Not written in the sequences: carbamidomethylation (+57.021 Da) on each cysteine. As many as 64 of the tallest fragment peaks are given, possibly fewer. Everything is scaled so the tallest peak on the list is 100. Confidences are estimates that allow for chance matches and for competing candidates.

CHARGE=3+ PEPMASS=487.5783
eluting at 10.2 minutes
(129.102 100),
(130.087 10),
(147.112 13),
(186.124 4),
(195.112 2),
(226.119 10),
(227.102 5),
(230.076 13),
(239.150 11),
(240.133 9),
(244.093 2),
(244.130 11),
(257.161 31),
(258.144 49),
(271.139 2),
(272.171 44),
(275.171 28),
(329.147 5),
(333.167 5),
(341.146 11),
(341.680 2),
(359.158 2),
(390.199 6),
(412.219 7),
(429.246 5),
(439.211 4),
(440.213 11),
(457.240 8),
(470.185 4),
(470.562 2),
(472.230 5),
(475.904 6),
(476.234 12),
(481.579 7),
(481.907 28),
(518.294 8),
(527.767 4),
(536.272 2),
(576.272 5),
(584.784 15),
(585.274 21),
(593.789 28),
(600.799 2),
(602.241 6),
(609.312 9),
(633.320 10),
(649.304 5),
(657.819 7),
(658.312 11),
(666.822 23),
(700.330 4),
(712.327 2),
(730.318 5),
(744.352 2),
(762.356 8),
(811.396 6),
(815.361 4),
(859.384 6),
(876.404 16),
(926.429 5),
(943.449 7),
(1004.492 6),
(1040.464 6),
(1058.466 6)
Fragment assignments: y1 +K at 147.112, y2 +Q at 275.171, y3 +D at 390.199, y4 +K at 518.294, y5 +D at 633.320, y6 +E at 762.356, y7 +N at 876.404, y8 +K at 1004.492, y10++ +NV at 609.312, y11++ +D at 666.822, b2 +KD at 244.130, b4 +NV at 457.240, b8 at 943.449, b8++ at 472.230, b9++ +K at 536.272, b10++ +D at 593.789, b11++ +Q at 657.819, y1-H2O at 129.102, y1-NH3 at 130.087, y2-H2O at 257.161, y2-NH3 at 258.144, y6-H2O at 744.352, y7-NH3 at 859.384, y10-NH3++ at 600.799, y11-NH3++ at 658.312, b2-H2O at 226.119, b2-NH3 at 227.102, b3-NH3 at 341.146, b4-NH3 at 440.213, b6-NH3++ at 341.680, b7-NH3 at 811.396, b8-NH3 at 926.429, b9-NH3++ at 527.767, b10-H2O++ at 584.784, b10-NH3++ at 585.274, b11-NH3++ at 649.304, a4 at 429.246, precursor-H2O+++ at 481.579, precursor-NH3+++ at 481.907, int DN at 230.076, int NE at 244.093, int DNV at 329.147, int DKD at 359.158
Peptide call: KDNVKNEDKDQK
Match probability: 90%
Formula: C59H101N19O24
Bond coverage: 10 of 11
Protein: Cell division cycle and apoptosis regulator protein 1 (CCAR1, Q8IX12)
Protein's organism: Homo sapiens
Order not fixed by the main ion series: N3-V4

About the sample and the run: The material is from Homo sapiens. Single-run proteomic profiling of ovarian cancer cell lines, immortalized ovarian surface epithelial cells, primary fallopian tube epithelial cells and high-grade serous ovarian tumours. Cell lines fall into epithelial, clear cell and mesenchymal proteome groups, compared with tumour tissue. Recorded for this sample: material: cell line; strain: PEO4. The peptides come from proteins digested with trypsin. MS2 fragmentation method: HCD.